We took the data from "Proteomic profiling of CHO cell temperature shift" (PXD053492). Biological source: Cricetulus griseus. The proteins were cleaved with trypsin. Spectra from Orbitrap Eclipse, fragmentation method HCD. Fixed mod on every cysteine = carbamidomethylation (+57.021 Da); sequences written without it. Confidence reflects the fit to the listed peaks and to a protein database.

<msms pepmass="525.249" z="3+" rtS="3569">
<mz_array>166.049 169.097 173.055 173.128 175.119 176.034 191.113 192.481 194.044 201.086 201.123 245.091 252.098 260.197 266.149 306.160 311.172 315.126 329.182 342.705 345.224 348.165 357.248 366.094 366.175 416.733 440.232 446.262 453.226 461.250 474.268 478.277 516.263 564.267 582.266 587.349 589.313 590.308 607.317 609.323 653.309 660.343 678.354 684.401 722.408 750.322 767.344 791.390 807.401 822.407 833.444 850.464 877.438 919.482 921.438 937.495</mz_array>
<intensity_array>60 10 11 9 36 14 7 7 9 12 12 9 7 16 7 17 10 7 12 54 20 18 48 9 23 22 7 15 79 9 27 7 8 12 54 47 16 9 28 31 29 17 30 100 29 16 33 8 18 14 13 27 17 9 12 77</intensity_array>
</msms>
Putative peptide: EVHIQAENAEFMR
Posterior probability: 99%
Lower-ranked matches: nothing close
Formula: C67H104N20O22S
Monoisotopic mass: 1572.7355 Da
Source protein: Heme oxygenase (Hmox1, G3IAI6)
Position in protein: 24-36
Protein's organism: Cricetulus griseus
Neutral mass: 1572.725 Da
Order not fixed by the main ion series: E1-H3, I4-Q5
Fragment matches:
175.12	y1
201.12	a2
306.16	y2
315.13	internal-AEN
348.17	b3-H2O
366.18	b3
453.23	y3
461.25	b4-H2O
478.28	internal-VHIQ
582.27	y4
589.31	b5-H2O
607.32	b5
653.31	y5
660.34	b6-H2O
678.35	b6
750.32	y6-NH3
767.34	y6
807.40	b7
921.44	b8
Looks chimeric with: ISQLYGELK (2+), giving y2 260.20, b3 329.18, y5 609.32, y6 722.41, b7 791.39, y7 850.46, y8 937.50